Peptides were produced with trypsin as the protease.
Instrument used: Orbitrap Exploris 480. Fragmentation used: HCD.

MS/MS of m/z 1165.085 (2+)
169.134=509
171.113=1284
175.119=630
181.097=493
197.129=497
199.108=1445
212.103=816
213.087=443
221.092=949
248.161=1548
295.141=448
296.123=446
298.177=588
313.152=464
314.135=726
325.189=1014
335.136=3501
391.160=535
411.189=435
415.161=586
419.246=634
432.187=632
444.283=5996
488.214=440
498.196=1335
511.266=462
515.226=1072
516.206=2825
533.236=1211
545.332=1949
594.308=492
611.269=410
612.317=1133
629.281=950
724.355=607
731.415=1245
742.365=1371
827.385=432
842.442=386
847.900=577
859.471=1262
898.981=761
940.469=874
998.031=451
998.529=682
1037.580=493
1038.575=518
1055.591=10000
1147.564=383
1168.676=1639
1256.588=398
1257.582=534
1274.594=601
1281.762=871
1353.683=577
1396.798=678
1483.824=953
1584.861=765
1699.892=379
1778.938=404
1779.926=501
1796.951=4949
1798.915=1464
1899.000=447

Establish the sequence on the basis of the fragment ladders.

Precursor at m/z 1165.085 and 2+, hence neutral mass 2328.155 Da.

y-ion series, C-terminus onward, starting at 19.018 (water plus a proton):
y2 248.161: +229.143 = possibly K + T (order not shown)
y4 444.283: +196.122 = possibly P + V (order not shown)
y5 545.332: +101.049 = T
y6 731.415: +186.083 = W
y7 859.471: +128.056 = Q
y9 1055.591: +196.120 = possibly P + V (order not shown)
y10 1168.676: +113.085 = L/I
y11 1281.762: +113.086 = L/I
y12 1396.798: +115.036 = D
y13 1483.824: +87.026 = S
y14 1584.861: +101.037 = T
y15 1699.892: +115.031 = D
y16 1796.951: +97.059 = P
Last y ion to MH+: 532.21 = a gap of unknown composition

b series from the N-terminal end, starting value H+ (1.007):
b2 221.092: +220.085 = possibly G + Y (order not shown)
b3 335.136: +114.044 = N
b4 432.187: +97.051 = P
b5 533.236: +101.049 = T
b? 1274.594: +741.358 = a gap of unknown composition

Putting the steps together: (220.085 Da)NPTPDTSDLL(196.120 Da)QWT(196.122 Da)(229.143 Da). This is not a full sequence. Read L as L or I.

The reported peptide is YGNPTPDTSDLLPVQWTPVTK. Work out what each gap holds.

The gap of 220.085 is YG, calculated 220.085.
The gap of 196.120 is PV, calculated 196.121.
The gap of 196.122 is PV, calculated 196.121.
The gap of 229.143 is TK, calculated 229.143.
Total: 2328.164 Da calculated, 2328.155 Da from the precursor.

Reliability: 99%
Matched peaks: 248.161 y2 +TK, 444.283 y4 +PV, 545.332 y5 +T, 731.415 y6 +W, 859.471 y7 +Q, 1055.591 y9 +PV, 1168.676 y10 +L, 1281.762 y11 +L, 1396.798 y12 +D, 1483.824 y13 +S, 1584.861 y14 +T, 1699.892 y15 +D, 1796.951 y16 +P, 898.981 y16++, 998.031 y18++ +PT, 221.092 b2 +YG, 335.136 b3 +N, 432.187 b4 +P, 533.236 b5 +T, 1274.594 b12, 842.442 y7-NH3, 1037.580 y9-H2O, 1038.575 y9-NH3, 1778.938 y16-H2O, 1779.926 y16-NH3, 415.161 b4-NH3, 515.226 b5-H2O, 516.206 b5-NH3, 1256.588 b12-H2O, 169.134 int. PV-CO, 171.113 int. PT-CO, 181.097 int. PT-H2O, 197.129 int. PV, 199.108 int. PT, 212.103 int. NP, 213.087 int. PD, 295.141 int. NPT-H2O, 296.123 int. TPD-H2O, 298.177 int. TPV, 313.152 int. NPT, 314.135 int. TPD, 325.189 int. PVQ, 411.189 int. PTPD, 511.266 int. PVQW, 612.317 int. PVQWT, 629.281 int. PDTSDL, 998.529 y18++ isotope, 1257.582 b12-H2O isotope